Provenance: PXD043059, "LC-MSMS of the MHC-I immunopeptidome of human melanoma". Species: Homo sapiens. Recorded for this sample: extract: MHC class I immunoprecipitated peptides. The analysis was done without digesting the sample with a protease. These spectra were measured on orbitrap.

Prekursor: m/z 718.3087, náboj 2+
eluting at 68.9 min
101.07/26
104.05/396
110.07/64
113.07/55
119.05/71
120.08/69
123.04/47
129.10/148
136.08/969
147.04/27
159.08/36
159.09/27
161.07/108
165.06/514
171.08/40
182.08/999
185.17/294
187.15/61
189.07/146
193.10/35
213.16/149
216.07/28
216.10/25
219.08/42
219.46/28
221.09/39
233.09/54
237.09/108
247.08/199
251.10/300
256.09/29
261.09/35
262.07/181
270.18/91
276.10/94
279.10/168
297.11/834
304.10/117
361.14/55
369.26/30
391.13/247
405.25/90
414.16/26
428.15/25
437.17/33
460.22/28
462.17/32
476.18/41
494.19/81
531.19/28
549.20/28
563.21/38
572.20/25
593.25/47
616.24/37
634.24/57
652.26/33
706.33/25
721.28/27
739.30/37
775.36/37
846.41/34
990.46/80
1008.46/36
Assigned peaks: y1 (182.08), Imm-Y (136.08), y2 (297.11), Imm-M (104.05), a2 (185.17), int(SGMD) (391.13), int(MD) (247.08), y2-18 (279.10), b2 (213.16), int(GM) (189.07), int(GMD) (304.10), int(GM-28) (161.07), int(SGM) (276.10), b3 (270.18), b11-18 (990.46), int(MD-28) (219.08), int(GY) (221.09), b8-18 (775.36), b11 (1008.46), int(GT) (159.08), int(GY-28) (193.10), b9-18 (846.41), int(YGTD) (437.17), y5 (572.20), y3 (428.15), int(ASG) (216.10)
Putative peptide: LVGYGTDSASGMDY
Confidence in the match: high, 99%
Next best: nothing close
Molecular formula: C61H90N14O24S
Monoisotopic mass: 1434.5973 Da
Precursor mass error: +3.9 ppm
Matched intensity: 66%
Protein's organism: Homo sapiens